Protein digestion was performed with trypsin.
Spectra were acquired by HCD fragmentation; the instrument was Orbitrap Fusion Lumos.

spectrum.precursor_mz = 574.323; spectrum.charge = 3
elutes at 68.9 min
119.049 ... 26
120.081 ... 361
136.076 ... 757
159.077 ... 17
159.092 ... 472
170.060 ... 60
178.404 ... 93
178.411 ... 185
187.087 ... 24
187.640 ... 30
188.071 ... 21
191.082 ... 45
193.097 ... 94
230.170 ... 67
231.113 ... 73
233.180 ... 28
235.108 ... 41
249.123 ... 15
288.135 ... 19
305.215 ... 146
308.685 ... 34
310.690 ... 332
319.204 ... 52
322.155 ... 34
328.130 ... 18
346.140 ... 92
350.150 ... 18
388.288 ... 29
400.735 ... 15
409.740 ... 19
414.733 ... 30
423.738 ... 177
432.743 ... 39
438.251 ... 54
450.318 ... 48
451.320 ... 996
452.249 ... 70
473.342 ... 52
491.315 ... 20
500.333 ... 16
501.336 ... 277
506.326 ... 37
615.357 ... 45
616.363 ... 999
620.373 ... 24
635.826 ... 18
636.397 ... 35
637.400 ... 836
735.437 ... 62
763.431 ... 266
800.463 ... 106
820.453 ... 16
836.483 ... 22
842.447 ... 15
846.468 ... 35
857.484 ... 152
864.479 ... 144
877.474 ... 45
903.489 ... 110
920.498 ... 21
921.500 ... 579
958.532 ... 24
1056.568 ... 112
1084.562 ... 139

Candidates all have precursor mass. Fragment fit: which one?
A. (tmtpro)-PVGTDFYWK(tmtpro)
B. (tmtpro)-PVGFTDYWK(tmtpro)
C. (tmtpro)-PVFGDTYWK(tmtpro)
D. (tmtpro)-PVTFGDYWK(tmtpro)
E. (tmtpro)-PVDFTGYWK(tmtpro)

Answer: E ((tmtpro)-PVDFTGYWK(tmtpro)).

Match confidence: secure
Peak labels: 451.320 = y1, 637.400 = y2, 319.204 = y2++, 800.463 = y3, 400.735 = y3++, 857.484 = y4, 958.532 = y5, 501.336 = b2, 616.363 = b3, 763.431 = b4, 864.479 = b5, 921.500 = b6, 1084.562 = b7, 620.373 = y2-NH3, 310.690 = y2-NH3++, 846.468 = b5-H2O, 903.489 = b6-H2O, 473.342 = a2, 735.437 = a4, 836.483 = a5, 1056.568 = a7, 159.077 = int(TG), 231.113 = int(FT-H2O), 249.123 = int(FT), 322.155 = int(YW-CO), 350.150 = int(YW), 120.081 = imm(F), 136.076 = imm(Y), 159.092 = imm(W), 305.215 = tag ion